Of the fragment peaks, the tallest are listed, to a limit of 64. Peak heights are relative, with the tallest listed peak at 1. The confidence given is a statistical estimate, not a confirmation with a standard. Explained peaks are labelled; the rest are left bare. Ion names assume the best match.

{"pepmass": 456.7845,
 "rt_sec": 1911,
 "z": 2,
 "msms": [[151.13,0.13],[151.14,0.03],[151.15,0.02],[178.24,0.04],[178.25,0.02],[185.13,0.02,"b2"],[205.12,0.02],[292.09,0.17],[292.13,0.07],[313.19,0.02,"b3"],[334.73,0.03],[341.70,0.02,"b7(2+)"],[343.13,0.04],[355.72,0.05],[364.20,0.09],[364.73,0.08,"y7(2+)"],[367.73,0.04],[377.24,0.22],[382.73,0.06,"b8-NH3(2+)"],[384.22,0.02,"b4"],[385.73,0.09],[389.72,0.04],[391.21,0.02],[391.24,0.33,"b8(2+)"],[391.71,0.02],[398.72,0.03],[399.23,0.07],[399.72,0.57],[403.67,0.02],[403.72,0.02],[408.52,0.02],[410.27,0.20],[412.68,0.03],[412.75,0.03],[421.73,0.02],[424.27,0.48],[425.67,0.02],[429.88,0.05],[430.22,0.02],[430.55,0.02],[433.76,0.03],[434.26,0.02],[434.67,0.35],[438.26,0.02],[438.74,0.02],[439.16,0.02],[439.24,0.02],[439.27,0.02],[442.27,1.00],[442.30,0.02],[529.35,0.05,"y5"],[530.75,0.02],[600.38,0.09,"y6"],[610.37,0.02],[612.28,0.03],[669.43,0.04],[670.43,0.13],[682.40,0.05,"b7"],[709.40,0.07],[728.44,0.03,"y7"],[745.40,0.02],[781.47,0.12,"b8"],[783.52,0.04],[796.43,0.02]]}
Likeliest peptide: LAQAARAVL (85%) or ALQARLGAL (5%)
Modifications: none | Molecular formula: C40H73N13O11 | Calculated mass: 911.5553 Da | Precursor error: -0.9 ppm | Cleavages seen: 5 of 8 | Neutral mass: 911.554 Da | Residues whose order the peaks leave open: L1-A2, A5-A7

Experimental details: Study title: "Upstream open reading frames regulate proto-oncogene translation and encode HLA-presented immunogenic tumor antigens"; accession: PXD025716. Source organism: Homo sapiens. Recorded for this sample: material: CD34-enriched hematopoietic progenitor cells from mobilized blood; clinical group: benign (no hematological malignancy); extract: HLA class I peptides (W6/32 immunoaffinity); method: nano-LC-MS/MS, Orbitrap Fusion Lumos, CID, positive. The peptides were not produced by a protease digestion step. Frag. method: CID.